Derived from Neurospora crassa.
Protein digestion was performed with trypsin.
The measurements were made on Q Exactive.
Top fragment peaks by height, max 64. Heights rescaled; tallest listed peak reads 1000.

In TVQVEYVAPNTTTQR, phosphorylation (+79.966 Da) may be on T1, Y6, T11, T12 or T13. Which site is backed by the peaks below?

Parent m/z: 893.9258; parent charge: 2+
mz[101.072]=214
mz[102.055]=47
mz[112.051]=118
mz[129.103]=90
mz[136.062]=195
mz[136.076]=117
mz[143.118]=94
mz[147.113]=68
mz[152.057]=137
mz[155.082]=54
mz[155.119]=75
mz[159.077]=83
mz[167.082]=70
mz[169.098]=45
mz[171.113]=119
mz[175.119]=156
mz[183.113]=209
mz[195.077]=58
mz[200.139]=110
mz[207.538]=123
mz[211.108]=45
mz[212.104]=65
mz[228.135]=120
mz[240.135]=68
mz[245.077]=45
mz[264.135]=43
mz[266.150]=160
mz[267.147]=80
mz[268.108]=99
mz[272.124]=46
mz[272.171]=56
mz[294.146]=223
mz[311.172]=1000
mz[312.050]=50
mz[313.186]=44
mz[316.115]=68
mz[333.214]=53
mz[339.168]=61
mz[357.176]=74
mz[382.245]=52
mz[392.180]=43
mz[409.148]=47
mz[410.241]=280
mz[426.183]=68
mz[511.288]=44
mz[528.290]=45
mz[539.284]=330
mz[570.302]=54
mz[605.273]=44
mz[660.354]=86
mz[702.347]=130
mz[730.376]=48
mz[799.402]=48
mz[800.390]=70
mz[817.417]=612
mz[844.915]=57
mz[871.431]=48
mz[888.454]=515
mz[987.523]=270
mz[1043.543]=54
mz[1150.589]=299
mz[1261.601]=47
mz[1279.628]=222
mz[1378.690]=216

With the modification on T1 there is a fit to y10 at 1150.589, y11 at 1279.628 and y12 at 1378.690; with it on Y6 there is not. What is seen for y7 at 817.417, y8 at 888.454 and y10 at 1150.589 fits T1 and does not fit T11. The fragment evidence, y7 at 817.417, y8 at 888.454 and y10 at 1150.589, agrees with T1 but not with T12. Assigned site T1: T[+79.9663]VQVEYVAPNTTTQR.

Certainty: almost certain
Labelled peaks: y1 175.119, y7 817.417, y8 888.454, y9 987.523, y10 1150.589, y11 1279.628, y12 1378.690, b3 409.148, y7-H2O 799.402, y7-NH3 800.390, y8-NH3 871.431, b2-H3PO4 183.113, b3-H3PO4 311.172, b4-H3PO4 410.241, b5-H3PO4 539.284, b6-H3PO4 702.347, int. VA-CO 143.118, int. AP 169.098, int. VA 171.113, int. VQ-CO 200.139, int. PN 212.104, int. VQ 228.135, int. QVE-H2O 339.168, int. QVE 357.176, int. VEY 392.180, imm Q 101.072, imm E 102.055, imm Y 136.076